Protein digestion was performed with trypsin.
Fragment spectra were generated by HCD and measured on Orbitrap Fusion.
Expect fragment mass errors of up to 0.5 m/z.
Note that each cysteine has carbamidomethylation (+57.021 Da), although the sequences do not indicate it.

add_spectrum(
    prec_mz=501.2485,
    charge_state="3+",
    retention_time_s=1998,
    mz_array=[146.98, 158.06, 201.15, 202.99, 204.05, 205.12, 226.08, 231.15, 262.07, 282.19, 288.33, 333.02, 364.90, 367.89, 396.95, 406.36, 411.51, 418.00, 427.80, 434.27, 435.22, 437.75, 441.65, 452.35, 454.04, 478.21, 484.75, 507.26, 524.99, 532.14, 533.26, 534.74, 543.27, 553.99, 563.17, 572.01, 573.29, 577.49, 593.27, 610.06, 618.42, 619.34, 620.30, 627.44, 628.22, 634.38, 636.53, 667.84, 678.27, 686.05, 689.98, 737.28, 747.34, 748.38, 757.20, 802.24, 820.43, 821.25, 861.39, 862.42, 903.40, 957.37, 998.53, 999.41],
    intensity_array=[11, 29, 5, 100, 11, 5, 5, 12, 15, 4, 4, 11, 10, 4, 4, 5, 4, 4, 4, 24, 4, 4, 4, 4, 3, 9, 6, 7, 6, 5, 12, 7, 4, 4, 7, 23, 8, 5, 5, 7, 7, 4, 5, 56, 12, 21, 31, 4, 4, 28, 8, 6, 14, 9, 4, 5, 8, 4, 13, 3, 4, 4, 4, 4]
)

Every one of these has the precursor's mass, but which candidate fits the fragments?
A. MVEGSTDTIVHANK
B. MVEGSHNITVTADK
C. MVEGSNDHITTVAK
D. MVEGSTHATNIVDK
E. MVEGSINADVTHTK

Candidate B: MVEGSHNITVTADK. Matched ions (b and y): 9 for A, 18 for B, 12 for C, 10 for D and 10 for E.

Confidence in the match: 99%
Peaks accounted for: {"146.98": "y1", "202.99": "a2", "231.15": "b2", "262.07": "y2", "333.02": "y3", "434.27": "y4", "435.22": "y4 13C", "533.26": "y5", "543.27": "y10++", "572.01": "y11++", "627.44": "y12-H2O++", "634.38": "y6", "636.53": "y12++", "678.27": "b13++", "686.05": "y13++", "737.28": "b7-H2O", "747.34": "y7", "861.39": "y8", "862.42": "y8 13C", "998.53": "y9", "999.41": "y9 13C"}